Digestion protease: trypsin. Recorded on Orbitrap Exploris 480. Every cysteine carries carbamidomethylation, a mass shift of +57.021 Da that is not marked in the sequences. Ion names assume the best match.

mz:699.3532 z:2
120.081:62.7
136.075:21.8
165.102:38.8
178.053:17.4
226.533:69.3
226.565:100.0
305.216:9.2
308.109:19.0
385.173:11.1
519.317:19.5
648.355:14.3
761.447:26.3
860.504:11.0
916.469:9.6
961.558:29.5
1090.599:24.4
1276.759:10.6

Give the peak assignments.
519.32,y5+
648.36,y6+ +E
761.45,y7+ +L
860.50,y8+ +V
961.56,y9+ +T
1090.60,y10+ +E
308.11,b2+ +FC
120.08,imm. F

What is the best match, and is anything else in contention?
- FCETVLETSALK: 99%

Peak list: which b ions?
b2.

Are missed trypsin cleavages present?
There are none.

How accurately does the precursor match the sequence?
The computed m/z is 699.3527; the error is therefore +0.7 ppm.